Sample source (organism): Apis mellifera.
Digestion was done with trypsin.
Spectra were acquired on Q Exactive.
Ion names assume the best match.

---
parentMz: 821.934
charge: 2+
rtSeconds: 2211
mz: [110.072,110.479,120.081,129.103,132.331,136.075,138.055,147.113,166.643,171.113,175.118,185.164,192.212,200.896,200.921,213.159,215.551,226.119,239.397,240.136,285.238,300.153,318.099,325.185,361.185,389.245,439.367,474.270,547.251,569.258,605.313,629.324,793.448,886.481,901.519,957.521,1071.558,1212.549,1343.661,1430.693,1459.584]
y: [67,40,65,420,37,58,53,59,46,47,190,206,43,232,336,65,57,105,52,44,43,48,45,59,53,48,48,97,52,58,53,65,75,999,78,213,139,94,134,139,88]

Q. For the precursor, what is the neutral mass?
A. Neutral mass = 2 × (m/z − 1.00728) = 1641.853 Da.

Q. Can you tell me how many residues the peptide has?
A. It has 16 residues.

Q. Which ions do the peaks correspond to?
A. {"y1 +R": 175.118, "y3 +GE": 361.185, "y4 +I": 474.270, "y5 +M": 605.313, "y8 +PAI": 886.481, "y9 +A": 957.521, "y10 +N": 1071.558, "y13 +GNT": 1343.661, "y14 +S": 1430.693, "b2 +VI": 213.159, "a2": 185.164, "int(IG)": 171.113, "int(APA)": 240.136, "int(IGE)": 300.153}

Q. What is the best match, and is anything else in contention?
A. VISGNTNAPAIMIGER
Confidence: 99%

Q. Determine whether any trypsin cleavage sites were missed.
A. No site was missed.